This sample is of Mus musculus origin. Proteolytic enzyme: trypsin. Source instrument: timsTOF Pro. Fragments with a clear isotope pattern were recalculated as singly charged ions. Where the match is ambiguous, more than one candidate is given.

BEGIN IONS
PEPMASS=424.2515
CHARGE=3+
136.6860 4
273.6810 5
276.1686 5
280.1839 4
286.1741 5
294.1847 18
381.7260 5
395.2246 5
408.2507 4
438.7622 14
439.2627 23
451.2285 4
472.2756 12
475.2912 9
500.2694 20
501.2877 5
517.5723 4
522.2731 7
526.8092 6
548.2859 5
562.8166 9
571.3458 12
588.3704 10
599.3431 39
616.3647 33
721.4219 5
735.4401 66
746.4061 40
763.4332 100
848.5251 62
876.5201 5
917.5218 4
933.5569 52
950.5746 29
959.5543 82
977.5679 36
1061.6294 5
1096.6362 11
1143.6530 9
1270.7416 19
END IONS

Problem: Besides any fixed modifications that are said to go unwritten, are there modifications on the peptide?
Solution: No, none to report.

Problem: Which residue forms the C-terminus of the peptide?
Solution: Lysine, K.

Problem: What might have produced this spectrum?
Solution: RRGFVFITFK 99%

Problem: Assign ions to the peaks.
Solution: 294.1847 is y2; 395.2246 is y3; 616.3647 is b5; 763.4332 is b6; 876.5201 is b7; 438.7622 is b7 2+; 977.5679 is b8; 562.8166 is b9 2+; 276.1686 is y2-H2O; 1096.6362 is y9-H2O; 500.2694 is b4-NH3; 599.3431 is b5-NH3; 746.4061 is b6-NH3; 959.5543 is b8-H2O; 588.3704 is a5; 735.4401 is a6; 848.5251 is a7; 1270.7416 is p

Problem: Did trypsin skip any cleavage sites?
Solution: Cleavage was missed after R1 and R2, for a total of 2.

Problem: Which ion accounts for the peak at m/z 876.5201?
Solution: At m/z 876.5201 the ion is b7, which denotes the first 7 residues (RRGFVFI), charge 1+.

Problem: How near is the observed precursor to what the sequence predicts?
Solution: A theoretical m/z of 424.2521 puts the error at -1.5 ppm.

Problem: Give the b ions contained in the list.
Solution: b5, b6, b7, b8 and b9.